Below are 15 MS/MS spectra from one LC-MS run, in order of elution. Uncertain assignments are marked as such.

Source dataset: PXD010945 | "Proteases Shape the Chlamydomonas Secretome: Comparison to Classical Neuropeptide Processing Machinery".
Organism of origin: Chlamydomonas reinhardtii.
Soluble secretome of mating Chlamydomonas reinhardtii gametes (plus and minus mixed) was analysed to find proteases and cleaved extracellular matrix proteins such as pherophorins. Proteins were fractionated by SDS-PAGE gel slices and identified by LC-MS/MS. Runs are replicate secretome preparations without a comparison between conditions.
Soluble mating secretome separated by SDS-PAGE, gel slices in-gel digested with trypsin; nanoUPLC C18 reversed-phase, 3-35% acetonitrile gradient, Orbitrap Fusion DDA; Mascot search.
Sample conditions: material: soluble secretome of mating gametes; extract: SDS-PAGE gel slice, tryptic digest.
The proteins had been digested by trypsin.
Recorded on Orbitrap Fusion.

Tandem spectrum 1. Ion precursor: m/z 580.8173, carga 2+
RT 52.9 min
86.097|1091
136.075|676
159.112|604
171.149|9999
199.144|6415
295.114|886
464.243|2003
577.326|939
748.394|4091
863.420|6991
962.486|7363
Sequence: VVVDGNLTTSR (confidence 99%)
Calculated monoisotopic mass: 1159.6197 Da; Cleavages seen: 5 of 10; Order not fixed by the main ion series: G5-N6, T8-R11
Identified fragments:
86.10  imm L/I
171.15  a2
199.14  b2
464.24  y4
577.33  y5
748.39  y7
863.42  y8
962.49  y9

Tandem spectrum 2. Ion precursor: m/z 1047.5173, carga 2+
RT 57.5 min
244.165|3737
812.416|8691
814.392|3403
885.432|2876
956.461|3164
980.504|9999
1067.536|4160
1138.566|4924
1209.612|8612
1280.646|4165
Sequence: KVDAEEAAAAASPAPAAAEEPK (confidence 90%)
Calculated monoisotopic mass: 2093.0277 Da; Cleavages seen: 7 of 21; Order not fixed by the main ion series: K1-A8, P13-A14, P15-E20, P21-K22
Identified fragments:
244.17  y2
812.42  y8
814.39  b8
885.43  b9
956.46  b10
980.50  y10
1067.54  y11
1138.57  y12
1209.61  y13
1280.65  y14

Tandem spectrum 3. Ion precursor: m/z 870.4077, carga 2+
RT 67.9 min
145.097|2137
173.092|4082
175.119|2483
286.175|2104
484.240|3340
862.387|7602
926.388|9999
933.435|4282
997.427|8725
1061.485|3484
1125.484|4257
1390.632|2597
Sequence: TALTDLQASSTEM[Oxidation]AER (confidence 90%)
Calculated monoisotopic mass: 1738.8043 Da; Cleavages seen: 6 of 15; Order not fixed by the main ion series: T1-A2, T4-L6, S9-E15
Identified fragments:
145.10  a2
173.09  b2
175.12  y1
286.18  b3
484.24  b5-H2O
862.39  y8-CH4SO
926.39  y8
997.43  y9
1061.49  y10-CH4SO
1125.48  y10

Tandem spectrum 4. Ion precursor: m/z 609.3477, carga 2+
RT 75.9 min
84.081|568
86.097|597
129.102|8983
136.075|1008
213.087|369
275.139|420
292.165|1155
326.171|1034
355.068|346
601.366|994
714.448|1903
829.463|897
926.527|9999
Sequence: YKPDIIEIAR (confidence 90%)
Calculated monoisotopic mass: 1216.6816 Da; Cleavages seen: 4 of 9; Order not fixed by the main ion series: Y1-K2, I6-R10
Identified fragments:
84.08  imm K-NH3
86.10  imm L/I
136.08  imm Y
213.09  internal PD
275.14  b2-NH3
292.17  b2
326.17  internal PDI
601.37  y5
714.45  y6
829.46  y7
926.53  y8

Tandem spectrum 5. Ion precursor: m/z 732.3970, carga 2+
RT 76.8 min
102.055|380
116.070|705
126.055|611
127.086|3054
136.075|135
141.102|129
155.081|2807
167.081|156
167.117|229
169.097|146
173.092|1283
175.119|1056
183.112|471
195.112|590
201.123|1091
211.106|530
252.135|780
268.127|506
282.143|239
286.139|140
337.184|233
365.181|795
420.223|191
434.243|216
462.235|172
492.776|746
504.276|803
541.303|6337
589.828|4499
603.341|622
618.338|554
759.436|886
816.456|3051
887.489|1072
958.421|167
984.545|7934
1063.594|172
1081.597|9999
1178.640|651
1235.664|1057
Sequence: EVGPPPAGGVVSLER (confidence 99%)
Calculated monoisotopic mass: 1462.7780 Da; Cleavages seen: 10 of 14; Order not fixed by the main ion series: E1-V2, G9-V10, S12-E14
Identified fragments:
102.06  a1
127.09  internal GP-CO
141.10  internal PA-CO
155.08  internal GP
167.12  internal PP-CO
169.10  internal PA
175.12  y1
195.11  internal PP
201.12  a2
211.11  b2-H2O
252.14  internal GPP
268.13  b3-H2O
286.14  b3
365.18  b4-H2O
420.22  internal PPPAG
462.24  b5-H2O
492.78  y10(2+)
504.28  y4
541.30  y11(2+)
589.83  y12(2+)
603.34  y5
618.34  y13(2+)
759.44  y7
816.46  y8
887.49  y9
984.55  y10
1063.59  y11-H2O
1081.60  y11
1178.64  y12
1235.66  y13

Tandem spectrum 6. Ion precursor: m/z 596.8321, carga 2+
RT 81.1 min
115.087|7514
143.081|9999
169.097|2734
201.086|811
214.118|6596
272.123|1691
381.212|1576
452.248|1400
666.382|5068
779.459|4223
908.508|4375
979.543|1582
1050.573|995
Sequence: AAAAELTLAAYK (confidence 99%)
Calculated monoisotopic mass: 1191.6499 Da; Cleavages seen: 7 of 11; Order not fixed by the main ion series: T7-L8, A10-K12
Identified fragments:
115.09  a2
143.08  b2
201.09  internal AE
214.12  b3
272.12  internal AAE
381.21  y3
452.25  y4
666.38  y6
779.46  y7
908.51  y8
979.54  y9
1050.57  y10

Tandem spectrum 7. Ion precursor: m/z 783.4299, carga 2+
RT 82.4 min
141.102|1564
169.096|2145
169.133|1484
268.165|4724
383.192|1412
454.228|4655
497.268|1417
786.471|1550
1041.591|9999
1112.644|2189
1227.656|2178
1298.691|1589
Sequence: APVADAPASPALSALSK (confidence 90%)
Calculated monoisotopic mass: 1564.8461 Da; Cleavages seen: 6 of 16; Order not fixed by the main ion series: A1-P2, P7-S9, P10-K17
Identified fragments:
141.10  a2
169.10  b2
268.17  b3
383.19  internal PVAD
454.23  b5
786.47  y8
1041.59  y11
1227.66  y13
1298.69  y14

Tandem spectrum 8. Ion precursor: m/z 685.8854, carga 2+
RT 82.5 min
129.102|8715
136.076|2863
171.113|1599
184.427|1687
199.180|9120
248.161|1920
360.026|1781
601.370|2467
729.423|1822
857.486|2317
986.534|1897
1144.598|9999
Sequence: LLGTEQQALLER (confidence 90%)
Calculated monoisotopic mass: 1369.7565 Da; Cleavages seen: 5 of 11; Order not fixed by the main ion series: G3-T4, A8-R12
Identified fragments:
171.11  internal LG
199.18  a2
601.37  y5
729.42  y6
857.49  y7
986.53  y8
1144.60  y10

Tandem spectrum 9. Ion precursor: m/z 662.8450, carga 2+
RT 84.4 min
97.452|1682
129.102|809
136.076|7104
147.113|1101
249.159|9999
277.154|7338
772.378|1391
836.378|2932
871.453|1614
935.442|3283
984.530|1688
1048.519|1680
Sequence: LYLVDM[Oxidation]QALDK (confidence 90%)
Calculated monoisotopic mass: 1323.6744 Da; Cleavages seen: 4 of 10; Order not fixed by the main ion series: L1-Y2, D5-D10
Identified fragments:
129.10  y1-H2O
136.08  imm Y
147.11  y1
249.16  a2
277.15  b2
772.38  y7-CH4SO
836.38  y7
871.45  y8-CH4SO
935.44  y8
984.53  y9-CH4SO
1048.52  y9

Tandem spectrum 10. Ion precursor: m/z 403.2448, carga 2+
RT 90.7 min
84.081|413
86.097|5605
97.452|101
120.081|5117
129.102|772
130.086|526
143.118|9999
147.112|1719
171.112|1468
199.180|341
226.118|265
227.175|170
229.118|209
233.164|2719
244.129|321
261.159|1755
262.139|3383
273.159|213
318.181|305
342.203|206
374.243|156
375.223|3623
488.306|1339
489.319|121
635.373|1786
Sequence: GLFIIDK (confidence 99%)
Calculated monoisotopic mass: 804.4745 Da; Cleavages seen: 5 of 6; Order not fixed by the main ion series: G1-L2
Identified fragments:
84.08  imm K-NH3
86.10  imm L/I
120.08  imm F
129.10  y1-H2O
130.09  y1-NH3
143.12  a2
147.11  y1
171.11  b2
199.18  internal II-CO
227.18  internal II
229.12  internal ID
233.16  internal LF-CO
244.13  y2-H2O
261.16  internal LF
262.14  y2
318.18  b3
342.20  internal IID
374.24  internal LFI
375.22  y3
488.31  y4
635.37  y5

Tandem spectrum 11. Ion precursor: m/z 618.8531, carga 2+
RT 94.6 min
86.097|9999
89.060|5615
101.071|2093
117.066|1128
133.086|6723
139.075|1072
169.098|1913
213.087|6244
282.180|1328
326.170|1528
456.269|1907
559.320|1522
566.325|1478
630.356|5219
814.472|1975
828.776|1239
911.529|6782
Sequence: DPLPALAAAAAAGK (confidence 90%)
Calculated monoisotopic mass: 1235.6874 Da; Cleavages seen: 5 of 13; Order not fixed by the main ion series: D1-P2, A5-L6, A8-K14
Identified fragments:
86.10  imm L/I
169.10  internal PA
213.09  b2
282.18  internal LPA
326.17  b3
456.27  y11(2+)
559.32  y7
630.36  y8
814.47  y10
911.53  y11

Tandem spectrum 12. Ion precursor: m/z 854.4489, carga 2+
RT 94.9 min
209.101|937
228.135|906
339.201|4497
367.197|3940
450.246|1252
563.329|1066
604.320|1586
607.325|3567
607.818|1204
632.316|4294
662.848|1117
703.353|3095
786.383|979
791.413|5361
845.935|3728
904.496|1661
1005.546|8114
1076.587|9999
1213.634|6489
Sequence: LSRM[Oxidation]QAIEM[Oxidation]LQLSR (confidence 60%)
Identified fragments:
604.32  a5
632.32  b5
703.35  b6
845.94  prec-NH3(2+)
1005.55  y8
1076.59  y9

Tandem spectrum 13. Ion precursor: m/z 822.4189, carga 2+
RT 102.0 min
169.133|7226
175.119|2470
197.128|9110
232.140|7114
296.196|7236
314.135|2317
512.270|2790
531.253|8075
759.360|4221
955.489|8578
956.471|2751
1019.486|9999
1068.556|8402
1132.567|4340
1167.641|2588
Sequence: TDPVVIM[Oxidation]LVESPDGR (confidence 99%)
Calculated monoisotopic mass: 1642.8236 Da; Cleavages seen: 7 of 14; Order not fixed by the main ion series: T1-P3, M7-L8, V9-E10, S11-D13
Identified fragments:
169.13  internal PV-CO
175.12  y1
197.13  internal PV
232.14  y2
296.20  internal PVV
314.14  b3
512.27  b5
531.25  y5
759.36  y7
955.49  y9-CH4SO
1019.49  y9
1132.57  y10
1167.64  y11-CH4SO

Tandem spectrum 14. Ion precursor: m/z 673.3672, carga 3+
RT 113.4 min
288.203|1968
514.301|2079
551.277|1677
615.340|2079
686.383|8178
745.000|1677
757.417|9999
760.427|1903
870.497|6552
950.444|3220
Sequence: AAVADAPPDAAVVLAATPELR (confidence 90%)
Calculated monoisotopic mass: 2017.0844 Da; Cleavages seen: 8 of 20; Order not fixed by the main ion series: A1-A6, P7-A11, P18-E19, L20-R21
Identified fragments:
288.20  y2
514.30  y4
551.28  internal PPDAAV
615.34  y5
686.38  y6
757.42  y7
760.43  y15(2+)
870.50  y8
950.44  b11

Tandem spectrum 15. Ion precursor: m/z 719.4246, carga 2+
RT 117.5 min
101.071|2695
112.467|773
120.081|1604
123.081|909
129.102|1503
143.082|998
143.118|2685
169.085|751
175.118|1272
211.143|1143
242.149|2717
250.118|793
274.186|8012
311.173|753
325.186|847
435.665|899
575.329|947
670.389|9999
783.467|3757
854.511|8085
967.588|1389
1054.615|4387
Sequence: AALQSLALPALDVR (confidence 99%)
Calculated monoisotopic mass: 1436.8351 Da; Cleavages seen: 8 of 13; Order not fixed by the main ion series: L3-Q4, P9-D12
Identified fragments:
101.07  imm Q
143.08  b2
175.12  y1
211.14  internal LP
242.15  internal LQ
274.19  y2
670.39  y6
783.47  y7
854.51  y8
967.59  y9
1054.62  y10